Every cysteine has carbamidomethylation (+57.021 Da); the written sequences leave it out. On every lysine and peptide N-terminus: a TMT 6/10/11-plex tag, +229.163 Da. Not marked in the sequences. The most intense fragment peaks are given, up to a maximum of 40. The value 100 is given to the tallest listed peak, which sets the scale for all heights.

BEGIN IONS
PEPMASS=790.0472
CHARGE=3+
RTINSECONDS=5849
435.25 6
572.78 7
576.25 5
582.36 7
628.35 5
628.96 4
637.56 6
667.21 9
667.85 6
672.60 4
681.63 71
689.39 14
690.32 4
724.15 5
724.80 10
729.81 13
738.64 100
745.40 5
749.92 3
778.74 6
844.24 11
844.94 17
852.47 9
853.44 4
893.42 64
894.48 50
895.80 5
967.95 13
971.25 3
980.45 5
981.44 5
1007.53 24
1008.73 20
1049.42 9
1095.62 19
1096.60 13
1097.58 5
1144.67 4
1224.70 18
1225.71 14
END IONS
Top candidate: SVCLYQDEHNPDVFYPR
Confidence in the match: 99%
Not ruled out: n/a
PTMs: only the fixed ones | Chemical formula: C103[13C]4H155N26[15N]O32S | Calculated monoisotopic mass: 2367.1157 Da | Neutral mass: 2367.120 Da | Specificity: one end was not made by the enzyme | Order not fixed by the main ion series: S1-C3, P11-D12, P16-R17
Assigned peaks: {"y3": 435.25, "y4": 582.36, "y7": 893.42, "y8": 1007.53, "y9": 1144.67, "y9²⁺": 572.78, "y10²⁺": 637.56, "b3": 576.25, "b4": 689.39, "b5": 852.47, "b6": 980.45, "b7": 1095.62, "b8": 1224.70, "b9²⁺": 681.63, "b10²⁺": 738.64, "b12²⁺": 844.24, "b15²⁺": 1049.42, "y10-H2O²⁺": 628.35, "y12-H2O²⁺": 749.92, "b10-H2O²⁺ or b10-NH3²⁺": 729.81, "b14²⁺ or y15-H2O²⁺": 967.95, "b4 M+1": 690.32, "b5 M+1": 853.44, "y8 M+1": 1008.73, "b7 M+1": 1096.60, "b8 M+1": 1225.71}

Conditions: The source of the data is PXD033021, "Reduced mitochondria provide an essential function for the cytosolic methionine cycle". The sample was obtained from Paratrimastix pyriformis. Experimental condition: material: cells; tmt channels: differential centrifugation subcellular fractions (LOPIT). The digest was prepared with trypsin. The fragmentation method was CID, and the measurements were made on Orbitrap Fusion. MS2 resolution: low (0.5 m/z tolerance).